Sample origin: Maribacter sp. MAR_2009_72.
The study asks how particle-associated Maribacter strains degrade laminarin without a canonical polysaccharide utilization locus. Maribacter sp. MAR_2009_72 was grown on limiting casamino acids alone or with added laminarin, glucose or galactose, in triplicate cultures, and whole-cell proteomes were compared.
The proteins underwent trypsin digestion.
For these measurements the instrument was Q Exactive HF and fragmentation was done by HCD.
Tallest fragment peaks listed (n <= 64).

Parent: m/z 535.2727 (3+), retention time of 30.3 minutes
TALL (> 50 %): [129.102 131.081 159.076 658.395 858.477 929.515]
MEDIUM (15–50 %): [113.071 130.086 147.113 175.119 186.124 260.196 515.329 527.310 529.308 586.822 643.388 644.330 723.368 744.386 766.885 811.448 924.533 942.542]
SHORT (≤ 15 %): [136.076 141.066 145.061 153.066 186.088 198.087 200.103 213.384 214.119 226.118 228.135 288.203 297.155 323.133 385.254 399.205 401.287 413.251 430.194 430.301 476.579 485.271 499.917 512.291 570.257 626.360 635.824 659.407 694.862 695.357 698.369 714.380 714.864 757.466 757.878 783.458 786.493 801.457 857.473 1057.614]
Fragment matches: [(131.08, "a2"), (141.07, "b2-H2O"), (145.06, "internal SG"), (159.08, "b2"), (175.12, "y1"), (198.09, "b3-H2O"), (200.10, "internal AQ"), (228.14, "internal NL"), (288.20, "y2"), (401.29, "y3"), (430.19, "internal N(deam)DKA"), (515.33, "y4"), (529.31, "y10²⁺"), (586.82, "y11²⁺"), (626.36, "y5-NH3"), (635.82, "y12-NH3²⁺"), (643.39, "y5"), (644.33, "y12²⁺"), (694.86, "y13²⁺"), (695.36, "y13²⁺ 13C"), (714.86, "y14-NH3²⁺"), (723.37, "y14²⁺"), (757.88, "y15-H2O²⁺"), (766.89, "y15²⁺"), (801.46, "y7"), (858.48, "y8"), (929.52, "y9"), (1057.61, "y10")]
Candidate peptides:
  ASGTN(deam)DKAGSAQNLLR (near certain, 99%)
Modifications: deamidation on N5; Formula: C64H110N22O26; Precursor error: +0.1 ppm; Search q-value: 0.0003; Measured neutral mass: 1602.796 Da; Order not fixed by the main ion series: S10-A11